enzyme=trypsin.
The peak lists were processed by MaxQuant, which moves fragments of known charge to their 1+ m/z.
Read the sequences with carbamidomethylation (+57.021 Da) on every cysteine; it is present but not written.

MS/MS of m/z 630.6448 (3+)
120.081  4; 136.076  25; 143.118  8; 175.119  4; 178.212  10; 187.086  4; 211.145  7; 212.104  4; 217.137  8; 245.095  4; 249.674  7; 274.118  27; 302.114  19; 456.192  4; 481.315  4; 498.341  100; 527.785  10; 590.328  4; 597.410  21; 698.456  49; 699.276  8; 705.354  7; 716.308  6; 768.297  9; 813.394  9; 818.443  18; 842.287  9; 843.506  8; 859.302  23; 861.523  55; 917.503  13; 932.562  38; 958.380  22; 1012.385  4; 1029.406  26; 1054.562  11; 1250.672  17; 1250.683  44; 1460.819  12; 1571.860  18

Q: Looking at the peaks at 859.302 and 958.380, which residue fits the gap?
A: For a gap of 99.078, the match is valine (V), with residue mass 99.068.

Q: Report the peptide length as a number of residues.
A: Peptide length = 16 residues.

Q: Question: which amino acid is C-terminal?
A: R, that is, arginine.

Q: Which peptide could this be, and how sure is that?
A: NPGWDECVAYTVPLIR
Est. probability: 99%
Could also be: -

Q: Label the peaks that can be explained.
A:
175.119: y1
498.341: y4
249.674: y4++
597.410: y5
698.456: y6
861.523: y7
932.562: y8
212.104: b2
699.276: b6
859.302: b7
958.380: b8
1029.406: b9
481.315: y4-NH3
843.506: y7-H2O
842.287: b7-NH3
1012.385: b9-NH3
211.145: int. PL
274.118: int. WD-CO
302.114: int. WD
456.192: int. PGWD
136.076: Imm-Y

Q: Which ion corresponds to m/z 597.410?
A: The signal at m/z 597.410 corresponds to y5, namely the last 5 residues (VPLIR), charge 1+.